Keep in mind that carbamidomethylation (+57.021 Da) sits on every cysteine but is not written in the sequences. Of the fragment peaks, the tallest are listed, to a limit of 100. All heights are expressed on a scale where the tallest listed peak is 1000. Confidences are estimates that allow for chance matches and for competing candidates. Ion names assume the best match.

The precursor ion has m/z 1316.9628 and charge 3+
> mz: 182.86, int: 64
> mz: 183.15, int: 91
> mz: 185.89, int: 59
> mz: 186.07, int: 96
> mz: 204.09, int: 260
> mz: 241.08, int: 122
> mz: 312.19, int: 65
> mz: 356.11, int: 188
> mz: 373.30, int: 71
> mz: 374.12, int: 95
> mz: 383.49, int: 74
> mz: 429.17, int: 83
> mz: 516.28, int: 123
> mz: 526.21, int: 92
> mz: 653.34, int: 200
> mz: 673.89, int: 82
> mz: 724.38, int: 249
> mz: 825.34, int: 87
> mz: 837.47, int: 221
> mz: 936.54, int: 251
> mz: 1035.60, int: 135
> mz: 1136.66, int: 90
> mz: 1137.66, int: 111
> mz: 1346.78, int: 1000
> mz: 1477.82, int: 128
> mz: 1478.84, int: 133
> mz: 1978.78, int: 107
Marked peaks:
* 516.28 = y4
* 653.34 = y5
* 724.38 = y6
* 837.47 = y7
* 936.54 = y8
* 1035.60 = y9
* 1136.66 = y10
* 1346.78 = y12
* 673.89 = y12(2+)
* 1477.82 = y13
* 374.12 = b3
* 241.08 = b2-H2O
* 356.11 = b3-H2O
* 526.21 = b5-H2O
* 312.19 = int. PLT
* 1137.66 = y10 13C
Best candidate: EEDIGAGDQGLMFGYATDETEELMPLTVVLAHNLNR
Confidence: very likely, 90%
PTMs: none
Elemental formula: C170H266N44O60S2
Precursor error: +2.7 ppm
Observed mass: 3947.867 Da
Stretches of unproven order: E1-D3, I4-L23, P25-L26, N33-R36

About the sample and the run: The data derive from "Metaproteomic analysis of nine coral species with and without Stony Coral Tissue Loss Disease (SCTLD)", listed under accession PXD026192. Sample conditions: organism: Dichocoenia stokesii; material: coral nubbin (tissue with skeleton). Proteolysis was carried out with trypsin. Acquired on Orbitrap Fusion Lumos.